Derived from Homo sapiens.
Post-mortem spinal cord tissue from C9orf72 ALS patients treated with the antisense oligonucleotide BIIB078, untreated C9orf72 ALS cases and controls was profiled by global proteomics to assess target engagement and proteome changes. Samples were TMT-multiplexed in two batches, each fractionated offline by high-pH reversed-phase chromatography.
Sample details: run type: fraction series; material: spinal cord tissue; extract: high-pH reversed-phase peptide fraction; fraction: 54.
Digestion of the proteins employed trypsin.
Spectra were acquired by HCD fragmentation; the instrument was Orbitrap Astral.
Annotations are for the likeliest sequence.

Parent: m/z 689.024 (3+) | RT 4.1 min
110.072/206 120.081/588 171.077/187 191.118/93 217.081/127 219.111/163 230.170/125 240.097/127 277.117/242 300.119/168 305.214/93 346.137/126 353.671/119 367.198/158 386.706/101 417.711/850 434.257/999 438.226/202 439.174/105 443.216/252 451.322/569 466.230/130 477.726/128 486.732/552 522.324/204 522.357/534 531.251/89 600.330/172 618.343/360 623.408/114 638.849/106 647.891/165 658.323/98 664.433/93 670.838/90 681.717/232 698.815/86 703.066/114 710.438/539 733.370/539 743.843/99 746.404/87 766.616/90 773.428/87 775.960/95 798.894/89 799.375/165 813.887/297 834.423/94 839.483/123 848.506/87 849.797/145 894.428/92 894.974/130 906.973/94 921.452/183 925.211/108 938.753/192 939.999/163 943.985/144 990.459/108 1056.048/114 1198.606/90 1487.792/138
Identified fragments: 451.322 (y1 +K(tmtpro)); 522.357 (y2 +A); 623.408 (y3 +T); 710.438 (y4 +S); 839.483 (y5 +E); 434.257 (b1 +(tmtpro)-E); 618.343 (b3 +PS); 733.370 (b4 +D); 834.423 (b5 +T); 921.452 (b6 +S); 600.330 (b3-H2O); 300.119 (int. PSD); 120.081 (imm. F); 305.214 (intact tag)
Matches:
#1 (tmtpro)-EPSDTSSAFESTAK(tmtpro) 99%
PTMs: a TMTpro tag on the N-terminus and a TMTpro tag on K14; Chemical formula: C76[13C]14H143N17[15N]4O33; Calculated monoisotopic mass: 2064.0508 Da; Explained intensity: 39%; Protein: Nuclear receptor coactivator 7 (NCOA7, Q8NI08); Protein positions: 393-406; Organism: Homo sapiens; Precursor neutral mass: 2064.050 Da